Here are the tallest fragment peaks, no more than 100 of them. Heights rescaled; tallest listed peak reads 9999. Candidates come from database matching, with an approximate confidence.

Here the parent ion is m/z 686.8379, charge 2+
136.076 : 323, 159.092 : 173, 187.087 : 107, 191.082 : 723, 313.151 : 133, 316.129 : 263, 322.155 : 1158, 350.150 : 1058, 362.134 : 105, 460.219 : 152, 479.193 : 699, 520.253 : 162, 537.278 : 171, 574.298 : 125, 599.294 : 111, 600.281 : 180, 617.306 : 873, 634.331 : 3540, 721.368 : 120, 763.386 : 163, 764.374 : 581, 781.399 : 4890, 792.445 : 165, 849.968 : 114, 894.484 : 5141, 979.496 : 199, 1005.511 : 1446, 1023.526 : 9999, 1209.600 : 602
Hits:
- YWEIFPNTFR: 99%
PTMs: none; Elemental formula: C68H89N15O16; Calculated mass: 1371.6612 Da; Error: +0.1 ppm; Share of listed intensity explained: 94%; Bonds covered: 6 of 9; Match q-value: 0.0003; Species: Mus musculus; Measured neutral mass: 1371.661 Da; Residues the ladder does not order: N7-R10
Fragment ions:
- 537.278: y4
- 634.331: y5
- 781.399: y6
- 894.484: y7
- 1023.526: y8
- 1209.600: y9
- 350.150: b2
- 479.193: b3
- 520.253: y4-NH3
- 617.306: y5-NH3
- 763.386: y6-H2O
- 764.374: y6-NH3
- 1005.511: y8-H2O
- 322.155: a2
- 313.151: int. PNT
- 316.129: int. WE
- 460.219: int. FPNT
- 136.076: Y immonium
- 159.092: W immonium

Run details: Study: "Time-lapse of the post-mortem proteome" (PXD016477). Sample from Mus musculus. Conditions of this sample: strain: CBB6F1; material: mandible (dentary); genotype: wild type; treatment: post-mortem at 21 °C; time: 24 h post-mortem. Enzymatic digestion was performed using trypsin. The measurements were made on Q Exactive.